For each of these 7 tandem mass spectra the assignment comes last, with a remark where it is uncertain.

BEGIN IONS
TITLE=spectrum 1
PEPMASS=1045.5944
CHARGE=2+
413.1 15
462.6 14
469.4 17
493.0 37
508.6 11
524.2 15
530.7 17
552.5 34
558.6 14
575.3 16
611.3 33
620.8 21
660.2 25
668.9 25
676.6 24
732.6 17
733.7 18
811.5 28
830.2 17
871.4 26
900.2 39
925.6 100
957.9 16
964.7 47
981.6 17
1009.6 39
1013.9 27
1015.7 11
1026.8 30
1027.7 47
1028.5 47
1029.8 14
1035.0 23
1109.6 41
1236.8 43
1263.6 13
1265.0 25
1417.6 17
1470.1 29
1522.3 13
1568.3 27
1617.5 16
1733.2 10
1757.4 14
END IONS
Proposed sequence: not identified
Observed mass: 2089.174 Da

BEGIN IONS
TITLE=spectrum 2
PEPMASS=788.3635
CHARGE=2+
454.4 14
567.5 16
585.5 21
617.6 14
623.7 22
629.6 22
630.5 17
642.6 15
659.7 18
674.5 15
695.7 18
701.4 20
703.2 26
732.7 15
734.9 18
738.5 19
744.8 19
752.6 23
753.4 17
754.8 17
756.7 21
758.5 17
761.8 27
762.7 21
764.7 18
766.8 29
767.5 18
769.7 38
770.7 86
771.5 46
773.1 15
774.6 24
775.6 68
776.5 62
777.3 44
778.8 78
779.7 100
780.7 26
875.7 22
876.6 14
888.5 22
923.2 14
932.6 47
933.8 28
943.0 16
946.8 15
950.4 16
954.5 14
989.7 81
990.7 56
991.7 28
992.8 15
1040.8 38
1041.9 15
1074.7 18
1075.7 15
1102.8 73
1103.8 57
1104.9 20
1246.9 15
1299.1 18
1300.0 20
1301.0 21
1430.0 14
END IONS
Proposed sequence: NGGTGDWIGTFEGHK (80%)
Observed mass: 1574.712 Da
Annotation:
- 779.7: p-H2O++
- 775.6: y7
- 888.5: y8
- 1074.7: y9
- 1075.7: y9 13C
- 674.5: y12++
- 617.6: y5

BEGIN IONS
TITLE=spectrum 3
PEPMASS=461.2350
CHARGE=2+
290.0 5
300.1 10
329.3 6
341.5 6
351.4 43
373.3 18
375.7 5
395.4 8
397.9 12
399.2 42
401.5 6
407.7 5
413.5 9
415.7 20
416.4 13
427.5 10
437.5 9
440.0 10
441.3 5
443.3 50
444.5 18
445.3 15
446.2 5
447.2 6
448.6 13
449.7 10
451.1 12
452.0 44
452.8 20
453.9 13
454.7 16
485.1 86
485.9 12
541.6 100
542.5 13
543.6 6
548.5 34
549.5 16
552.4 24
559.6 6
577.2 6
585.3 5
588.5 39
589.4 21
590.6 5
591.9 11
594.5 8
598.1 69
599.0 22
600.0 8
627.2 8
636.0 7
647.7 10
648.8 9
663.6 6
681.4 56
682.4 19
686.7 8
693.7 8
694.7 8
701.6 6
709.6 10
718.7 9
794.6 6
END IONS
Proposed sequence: unassigned
Observed mass: 920.455 Da

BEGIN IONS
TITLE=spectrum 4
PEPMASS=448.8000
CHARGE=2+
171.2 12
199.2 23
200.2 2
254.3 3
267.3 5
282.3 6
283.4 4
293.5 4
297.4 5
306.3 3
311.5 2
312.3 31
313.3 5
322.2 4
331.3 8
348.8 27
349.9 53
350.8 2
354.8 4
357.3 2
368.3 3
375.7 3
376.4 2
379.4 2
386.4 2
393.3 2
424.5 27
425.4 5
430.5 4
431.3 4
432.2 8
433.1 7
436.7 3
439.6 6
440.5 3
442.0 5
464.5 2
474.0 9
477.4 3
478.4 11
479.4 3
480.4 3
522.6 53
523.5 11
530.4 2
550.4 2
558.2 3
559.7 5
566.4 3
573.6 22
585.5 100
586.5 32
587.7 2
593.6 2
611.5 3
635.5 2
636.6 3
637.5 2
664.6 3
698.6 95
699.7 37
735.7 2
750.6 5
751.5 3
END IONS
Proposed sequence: unknown
Observed mass: 895.585 Da

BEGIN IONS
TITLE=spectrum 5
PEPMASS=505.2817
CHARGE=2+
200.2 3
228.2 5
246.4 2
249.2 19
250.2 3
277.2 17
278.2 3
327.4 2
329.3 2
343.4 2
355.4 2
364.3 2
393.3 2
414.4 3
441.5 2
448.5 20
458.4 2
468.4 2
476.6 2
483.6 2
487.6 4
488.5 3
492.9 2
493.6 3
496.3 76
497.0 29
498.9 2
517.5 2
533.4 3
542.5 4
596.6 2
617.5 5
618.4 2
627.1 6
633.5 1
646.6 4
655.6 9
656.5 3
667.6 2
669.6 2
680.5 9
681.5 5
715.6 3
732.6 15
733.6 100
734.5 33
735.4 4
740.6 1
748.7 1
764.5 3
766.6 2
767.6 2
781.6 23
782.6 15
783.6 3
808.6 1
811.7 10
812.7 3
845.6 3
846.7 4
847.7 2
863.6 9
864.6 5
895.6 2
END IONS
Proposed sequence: YLSETGVIK (50%)
Observed mass: 1008.549 Da
Annotation:
- 733.6: y7
- 496.3: p-H2O++
- 734.5: y7 13C
- 249.2: a2
- 277.2: b2
- 732.6: b7-H2O
- 863.6: b8
- 864.6: b8 13C
- 846.7: y8
- 646.6: y6
- 845.6: b8-H2O
- 715.6: y7-H2O
- 517.5: y5
- 847.7: y8 13C

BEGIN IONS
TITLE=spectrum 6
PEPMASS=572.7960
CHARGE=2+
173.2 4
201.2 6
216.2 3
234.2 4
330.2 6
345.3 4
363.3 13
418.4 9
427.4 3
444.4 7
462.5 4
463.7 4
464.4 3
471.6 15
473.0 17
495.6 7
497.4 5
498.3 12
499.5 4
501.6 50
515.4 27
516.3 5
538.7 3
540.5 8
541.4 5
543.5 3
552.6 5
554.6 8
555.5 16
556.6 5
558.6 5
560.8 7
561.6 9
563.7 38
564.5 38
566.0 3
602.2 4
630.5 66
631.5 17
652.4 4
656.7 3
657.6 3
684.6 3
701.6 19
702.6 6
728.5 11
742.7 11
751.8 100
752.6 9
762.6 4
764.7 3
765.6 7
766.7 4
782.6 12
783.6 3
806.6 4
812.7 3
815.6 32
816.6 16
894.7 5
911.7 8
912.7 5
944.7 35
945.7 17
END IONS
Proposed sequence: ISNEWSPRR (30%)
Observed mass: 1143.577 Da
Annotation:
- 630.5: b5
- 563.7: p-H2O++
- 944.7: y7
- 515.4: y4
- 701.6: y5
- 945.7: y7 13C
- 631.5: b5 13C
- 473.0: y7++
- 498.3: y4-NH3
- 444.4: b4
- 201.2: b2
- 702.6: y5 13C
- 497.4: y4-H2O
- 516.3: y4 13C
- 499.5: y4-NH3 13C
- 173.2: a2
- 427.4: b4-NH3
- 812.7: y6-H2O

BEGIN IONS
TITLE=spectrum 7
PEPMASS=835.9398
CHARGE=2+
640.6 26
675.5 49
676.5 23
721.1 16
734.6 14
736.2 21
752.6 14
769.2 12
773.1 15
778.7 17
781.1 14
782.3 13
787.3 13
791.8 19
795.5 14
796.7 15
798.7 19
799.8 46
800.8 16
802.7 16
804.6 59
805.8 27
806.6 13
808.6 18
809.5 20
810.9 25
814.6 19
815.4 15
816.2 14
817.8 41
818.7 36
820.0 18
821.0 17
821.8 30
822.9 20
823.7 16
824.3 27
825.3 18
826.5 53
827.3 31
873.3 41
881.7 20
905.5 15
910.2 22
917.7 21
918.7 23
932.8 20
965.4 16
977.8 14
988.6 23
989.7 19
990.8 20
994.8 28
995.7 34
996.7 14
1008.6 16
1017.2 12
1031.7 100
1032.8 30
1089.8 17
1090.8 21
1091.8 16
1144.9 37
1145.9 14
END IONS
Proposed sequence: no reliable match
Observed mass: 1669.865 Da

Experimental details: Source organism: Selaginella moellendorffii. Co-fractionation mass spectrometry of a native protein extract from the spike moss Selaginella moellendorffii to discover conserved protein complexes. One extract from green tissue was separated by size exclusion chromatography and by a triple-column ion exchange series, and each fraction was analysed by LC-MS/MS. Proteolysis was carried out with trypsin. The data come from Orbitrap Fusion Lumos. Fragments were measured at unit resolution, so match them within 0.5 m/z.